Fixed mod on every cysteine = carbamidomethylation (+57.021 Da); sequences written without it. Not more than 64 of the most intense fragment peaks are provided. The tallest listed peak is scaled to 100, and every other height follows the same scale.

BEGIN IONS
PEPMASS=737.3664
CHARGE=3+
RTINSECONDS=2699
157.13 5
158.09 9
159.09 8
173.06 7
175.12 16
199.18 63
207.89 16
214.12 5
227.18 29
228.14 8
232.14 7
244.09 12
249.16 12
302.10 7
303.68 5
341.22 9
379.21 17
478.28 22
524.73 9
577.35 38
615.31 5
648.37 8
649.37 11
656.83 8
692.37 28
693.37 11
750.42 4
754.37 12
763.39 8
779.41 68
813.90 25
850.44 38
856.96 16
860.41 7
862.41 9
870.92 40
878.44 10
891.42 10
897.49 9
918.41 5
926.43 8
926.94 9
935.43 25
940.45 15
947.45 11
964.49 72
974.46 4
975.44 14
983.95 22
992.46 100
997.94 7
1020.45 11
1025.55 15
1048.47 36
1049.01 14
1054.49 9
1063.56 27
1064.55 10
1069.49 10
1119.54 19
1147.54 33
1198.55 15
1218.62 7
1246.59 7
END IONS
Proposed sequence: LLNENGQEGAVVNASDVVFGR + a sodium ion in place of a proton (+21.982 Da) (site open)
Reliability: probable
From protein: Large ribosomal subunit protein uL4 (rplD, A0A095FSX4)
Residues: 5-25
Labelled peaks:
y1-NH3 158.09
y1 175.12
a2 199.18
int. VN 214.12
b2 227.18
int. LN 228.14
y2 232.14
int. NE 244.09
b3 341.22
y3 379.21
y4 478.28
y5 577.35
y6 692.37
y7 779.41
y16^2 813.90
y8 850.44
y17-NH3^2 862.41
y17^2 870.92
y18^2 935.43
y9-NH3 947.45
y9 964.49
y19-NH3^2 983.95
y19^2 992.46
b10 1048.47
y20^2 1049.01
y10 1063.56
a11 1119.54
b11 1147.54

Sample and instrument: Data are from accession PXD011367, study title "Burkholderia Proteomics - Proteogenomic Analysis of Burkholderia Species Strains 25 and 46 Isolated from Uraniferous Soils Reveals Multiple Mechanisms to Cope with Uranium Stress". In terms of species, the sample is from Burkholderia sp. H5.7(2011). Experimental condition: strain: SRS-46; genome: SAMN08567954; material: cells; treatment: uranyl nitrate; dose: 1000 µM uranium; time: 1 day; medium: 4 M medium with 0.04% yeast extract. Proteolysis was carried out with trypsin. Source instrument: Q Exactive.